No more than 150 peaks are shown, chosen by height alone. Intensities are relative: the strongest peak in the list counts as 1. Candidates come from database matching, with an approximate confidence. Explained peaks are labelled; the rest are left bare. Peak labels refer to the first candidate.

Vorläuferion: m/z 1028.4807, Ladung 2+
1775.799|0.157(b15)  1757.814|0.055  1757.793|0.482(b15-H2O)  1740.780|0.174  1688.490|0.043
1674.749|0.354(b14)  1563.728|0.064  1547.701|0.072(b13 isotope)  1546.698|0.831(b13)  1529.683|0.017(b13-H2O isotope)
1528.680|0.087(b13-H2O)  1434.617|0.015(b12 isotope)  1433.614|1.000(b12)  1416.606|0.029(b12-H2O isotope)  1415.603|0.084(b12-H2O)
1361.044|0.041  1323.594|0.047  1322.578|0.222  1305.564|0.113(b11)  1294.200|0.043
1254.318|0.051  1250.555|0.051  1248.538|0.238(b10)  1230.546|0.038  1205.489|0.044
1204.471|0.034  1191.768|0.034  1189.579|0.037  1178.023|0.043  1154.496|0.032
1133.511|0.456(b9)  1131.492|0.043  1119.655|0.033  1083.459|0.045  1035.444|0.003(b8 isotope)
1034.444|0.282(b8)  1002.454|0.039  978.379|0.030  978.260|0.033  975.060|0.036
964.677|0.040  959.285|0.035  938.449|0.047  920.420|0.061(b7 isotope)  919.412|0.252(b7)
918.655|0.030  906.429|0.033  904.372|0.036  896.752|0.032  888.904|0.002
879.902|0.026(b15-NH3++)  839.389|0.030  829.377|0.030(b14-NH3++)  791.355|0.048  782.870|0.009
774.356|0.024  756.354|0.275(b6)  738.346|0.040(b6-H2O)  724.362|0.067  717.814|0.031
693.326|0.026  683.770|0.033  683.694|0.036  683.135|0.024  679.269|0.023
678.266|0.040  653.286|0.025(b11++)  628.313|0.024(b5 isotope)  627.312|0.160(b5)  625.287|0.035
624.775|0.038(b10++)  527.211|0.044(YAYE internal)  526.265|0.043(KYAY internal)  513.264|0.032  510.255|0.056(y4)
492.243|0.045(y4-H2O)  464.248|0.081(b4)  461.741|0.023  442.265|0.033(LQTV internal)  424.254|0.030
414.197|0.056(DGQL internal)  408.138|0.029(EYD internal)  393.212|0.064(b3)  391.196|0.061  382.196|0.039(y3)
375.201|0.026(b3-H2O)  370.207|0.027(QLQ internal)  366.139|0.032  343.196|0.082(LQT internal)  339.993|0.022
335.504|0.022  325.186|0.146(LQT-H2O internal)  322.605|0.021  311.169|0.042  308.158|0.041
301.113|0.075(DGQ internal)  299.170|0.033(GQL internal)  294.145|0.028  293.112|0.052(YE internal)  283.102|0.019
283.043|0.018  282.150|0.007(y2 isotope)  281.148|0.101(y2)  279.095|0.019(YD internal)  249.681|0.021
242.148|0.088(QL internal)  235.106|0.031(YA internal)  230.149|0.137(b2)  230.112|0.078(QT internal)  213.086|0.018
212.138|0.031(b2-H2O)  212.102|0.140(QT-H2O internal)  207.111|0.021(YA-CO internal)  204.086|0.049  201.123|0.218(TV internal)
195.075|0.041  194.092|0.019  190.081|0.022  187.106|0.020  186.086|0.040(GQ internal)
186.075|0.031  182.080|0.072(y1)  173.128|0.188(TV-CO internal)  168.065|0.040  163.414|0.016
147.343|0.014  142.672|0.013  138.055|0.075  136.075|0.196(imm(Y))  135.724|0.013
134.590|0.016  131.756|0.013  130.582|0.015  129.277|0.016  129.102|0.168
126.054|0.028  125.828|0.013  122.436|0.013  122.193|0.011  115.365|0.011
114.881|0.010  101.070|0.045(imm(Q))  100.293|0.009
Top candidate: TKYAYEYDVDGQLQTVY
Reliability: confident
Formula: C94H134N20O32
Theoretical neutral mass: 2054.9473 Da
Error: -0.2 ppm
Matched intensity: 71%
Cleavages seen: 15 of 16
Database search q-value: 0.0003
Measured neutral mass: 2054.947 Da
Order not fixed by the main ion series: T1-K2

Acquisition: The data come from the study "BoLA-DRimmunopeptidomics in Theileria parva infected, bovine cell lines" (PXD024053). The analysed material came from Bos taurus. Digestion protocol: none (no protease).